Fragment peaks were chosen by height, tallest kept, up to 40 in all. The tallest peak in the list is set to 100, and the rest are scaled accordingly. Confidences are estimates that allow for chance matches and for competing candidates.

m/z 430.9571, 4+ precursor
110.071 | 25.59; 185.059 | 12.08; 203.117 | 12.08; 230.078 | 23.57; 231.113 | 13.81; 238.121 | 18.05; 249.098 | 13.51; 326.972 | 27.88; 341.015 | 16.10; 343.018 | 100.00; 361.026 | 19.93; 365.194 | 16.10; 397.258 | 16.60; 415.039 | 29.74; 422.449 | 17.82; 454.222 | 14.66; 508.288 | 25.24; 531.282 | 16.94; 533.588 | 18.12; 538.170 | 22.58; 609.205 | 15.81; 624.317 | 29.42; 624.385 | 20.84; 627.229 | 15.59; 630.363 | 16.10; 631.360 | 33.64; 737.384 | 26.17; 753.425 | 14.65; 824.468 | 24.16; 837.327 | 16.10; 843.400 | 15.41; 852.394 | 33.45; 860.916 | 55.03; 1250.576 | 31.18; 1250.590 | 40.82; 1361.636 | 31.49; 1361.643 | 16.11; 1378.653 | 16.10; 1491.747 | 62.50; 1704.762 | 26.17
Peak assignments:
mz,ion
397.258,y3
624.385,y5
753.425,y6
824.468,y7
1250.590,y10
1378.653,y11
1491.747,y12
230.078,b2
508.288,y4-NH3
1361.636,y11-NH3
860.916,precursor 2+
365.194,internal-VQH
110.071,imm H
Potential peptides: {"DNLQC(cam)HEAEVQHLK": "99%"}
Mods: carbamidomethylation on C5
Molecular formula: C71H113N23O25S
Calculated monoisotopic mass: 1719.7999 Da
Error: -0.3 ppm
Matched intensity: 37%
Cleavages seen: 7 of 13
Measured neutral mass: 1719.799 Da
Residues whose order the peaks leave open: D1-N2, C5-E7, V10-Q11, H12-K14

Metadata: The sample material stems from Sus scrofa domesticus. Experimental condition: material: spermatozoa. The peptides come from proteins digested with trypsin. What were the spectra measured on? TripleTOF 5600.